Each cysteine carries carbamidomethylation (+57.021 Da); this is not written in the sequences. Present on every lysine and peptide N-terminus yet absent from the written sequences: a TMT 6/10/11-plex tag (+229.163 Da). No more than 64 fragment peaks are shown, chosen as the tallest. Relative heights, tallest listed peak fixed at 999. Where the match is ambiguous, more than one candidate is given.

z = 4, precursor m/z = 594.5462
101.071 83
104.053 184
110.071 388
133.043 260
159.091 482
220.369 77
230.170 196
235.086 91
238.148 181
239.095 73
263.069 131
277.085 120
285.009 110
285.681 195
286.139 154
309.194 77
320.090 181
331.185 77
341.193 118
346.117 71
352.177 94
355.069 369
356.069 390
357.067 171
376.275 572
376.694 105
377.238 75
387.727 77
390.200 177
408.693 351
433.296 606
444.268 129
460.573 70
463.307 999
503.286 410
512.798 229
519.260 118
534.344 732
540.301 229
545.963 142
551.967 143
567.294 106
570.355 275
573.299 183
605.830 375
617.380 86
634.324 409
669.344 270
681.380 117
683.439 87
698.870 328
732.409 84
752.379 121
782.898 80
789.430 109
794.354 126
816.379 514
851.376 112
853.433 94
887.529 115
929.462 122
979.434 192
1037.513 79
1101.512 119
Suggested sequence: CIMCGQWGEHGFLHGK
Confidence: secure, 99%
Mods: only the fixed ones; Chemical formula: C99[13C]8H161N27[15N]2O26S3; Theoretical neutral mass: 2374.1539 Da; Precursor mass error: +0.8 ppm; Intensity explained: 45%; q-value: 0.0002; Residues whose order the peaks leave open: G8-E9, G11-F12
Assigned peaks:
immonium Q: 101.07
immonium M: 104.05
immonium H: 110.07
immonium C(cam): 133.04
immonium W: 159.09
whole tag: 230.17
y3^2: 285.68
internal CGQ: 346.12
y1: 376.28
b1: 390.20
y2: 433.30
y6^2: 444.27
b2: 503.29
y7^2: 512.80
y3: 570.36
y9^2: 605.83
b3: 634.32
y4: 683.44
y10^2: 698.87
y12-NH3^2: 782.90
b4: 794.35
b5: 851.38
y6: 887.53
b6: 979.43
Apparently also in the isolation window: FYEM[Oxidation]LGDM[Oxidation]ASK, 3+, precursor 594.63. Ions: y2 463.31, y3 534.34, b2 540.30, b3 669.34, y4 681.38, b4 816.38, y6 853.43, b5 929.46, b7 1101.51

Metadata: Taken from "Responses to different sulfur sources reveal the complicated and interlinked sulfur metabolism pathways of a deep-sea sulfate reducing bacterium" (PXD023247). The sample under study is from Oceanidesulfovibrio marinus. The peptides come from proteins digested with trypsin. Acquisition: HCD on Q Exactive Plus.